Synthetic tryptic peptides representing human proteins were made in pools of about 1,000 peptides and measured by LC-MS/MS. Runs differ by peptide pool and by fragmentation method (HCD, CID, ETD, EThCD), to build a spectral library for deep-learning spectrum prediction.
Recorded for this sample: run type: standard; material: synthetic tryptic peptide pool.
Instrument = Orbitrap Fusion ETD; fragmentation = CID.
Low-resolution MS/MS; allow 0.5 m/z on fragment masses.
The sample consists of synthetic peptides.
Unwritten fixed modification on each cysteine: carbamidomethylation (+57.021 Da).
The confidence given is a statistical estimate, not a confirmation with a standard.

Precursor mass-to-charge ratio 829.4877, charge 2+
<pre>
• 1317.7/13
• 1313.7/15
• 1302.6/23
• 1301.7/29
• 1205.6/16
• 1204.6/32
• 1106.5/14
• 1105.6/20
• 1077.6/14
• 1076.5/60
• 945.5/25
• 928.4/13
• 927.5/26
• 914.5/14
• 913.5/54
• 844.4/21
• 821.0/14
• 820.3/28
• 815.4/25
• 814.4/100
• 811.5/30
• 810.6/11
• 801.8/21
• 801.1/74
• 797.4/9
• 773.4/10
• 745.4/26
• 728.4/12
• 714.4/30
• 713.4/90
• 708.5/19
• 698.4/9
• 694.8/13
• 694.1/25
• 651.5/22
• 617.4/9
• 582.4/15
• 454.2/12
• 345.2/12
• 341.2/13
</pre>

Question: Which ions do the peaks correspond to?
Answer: y3 +GIR at 345.2 | y7 at 713.4 | y8 +T at 814.4 | y9 +V at 913.5 | y10 +Y at 1076.5 | y11 +Q at 1204.6 | y12 +L at 1317.7 | y14 2+ +NI at 773.4 | b3 +INI at 341.2 | b4 +L at 454.2 | b5 +Q at 582.4 | b6 +Y at 745.4 | b7 +V at 844.4 | b8 +T at 945.5 | b12 at 1313.7 | y8-NH3 at 797.4 | b6-NH3 at 728.4 | b8-H2O at 927.5 | precursor-H2O 2+ at 820.3 | y7 isotope at 714.4 | y8 isotope at 815.4 | y9 isotope at 914.5 | b8-H2O isotope at 928.4 | y10 isotope at 1077.6 | y11 isotope at 1205.6

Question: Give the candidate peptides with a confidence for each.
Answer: INILQYVTPTAVGIR
Confidence in the match: 0.99

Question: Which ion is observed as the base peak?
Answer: That peak, m/z 814.4, is y8: the last 8 residues (TPTAVGIR), charge 1+.

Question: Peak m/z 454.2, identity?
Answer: Ion: b4. m/z: 454.2. Corresponds to the first 4 residues (INIL), charge 1+.

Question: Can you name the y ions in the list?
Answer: y3, y7, y8, y9, y10, y11, y12 and y14.

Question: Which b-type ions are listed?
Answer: b3, b4, b5, b6, b7, b8 and b12.